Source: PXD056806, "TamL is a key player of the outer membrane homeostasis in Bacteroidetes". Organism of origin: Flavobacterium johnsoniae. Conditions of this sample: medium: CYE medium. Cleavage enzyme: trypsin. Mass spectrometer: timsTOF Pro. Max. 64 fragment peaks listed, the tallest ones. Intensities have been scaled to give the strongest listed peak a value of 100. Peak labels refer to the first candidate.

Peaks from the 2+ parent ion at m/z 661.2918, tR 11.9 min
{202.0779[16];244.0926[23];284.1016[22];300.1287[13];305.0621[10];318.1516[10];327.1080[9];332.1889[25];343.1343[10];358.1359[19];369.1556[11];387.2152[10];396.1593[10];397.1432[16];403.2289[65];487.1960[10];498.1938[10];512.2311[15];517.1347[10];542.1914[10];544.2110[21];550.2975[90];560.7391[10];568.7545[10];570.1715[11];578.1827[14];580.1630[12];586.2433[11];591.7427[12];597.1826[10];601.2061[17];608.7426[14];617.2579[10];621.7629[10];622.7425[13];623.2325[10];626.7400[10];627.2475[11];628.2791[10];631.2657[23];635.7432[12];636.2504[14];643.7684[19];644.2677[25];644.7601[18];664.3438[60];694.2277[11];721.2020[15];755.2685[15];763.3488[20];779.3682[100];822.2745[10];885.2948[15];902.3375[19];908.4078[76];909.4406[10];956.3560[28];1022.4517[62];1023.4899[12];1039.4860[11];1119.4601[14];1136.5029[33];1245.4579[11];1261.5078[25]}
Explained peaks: 332.1889: y3+ +NAK; 403.2289: y4+ +A; 550.2975: y5+ +F; 664.3438: y6+ +N; 779.3682: y7+ +D; 908.4078: y8+ +E; 1022.4517: y9+ +N; 1136.5029: y10+ +N; 568.7545: y10++; 300.1287: b3+ +ANN; 1119.4601: y10-NH3+; 617.2579: y11-NH3++; 396.1593: b4-H2O+; 397.1432: b4-NH3+; 755.2685: b7-NH3+; 902.3375: b8-NH3+; 244.0926: int. NE; 343.1343: int. NNN; 358.1359: int. NNE
First choice: ANNNEDNFANAK [99%]
PTMs: none | Calculated mass: 1320.5695 Da | From protein: Tetratricopeptide TPR_2 repeat protein (Fjoh_2585, A5FGQ1) | Residues: 196-207 | Organism: Flavobacterium johnsoniae | Residues whose order the peaks leave open: A1-N2, N10-K12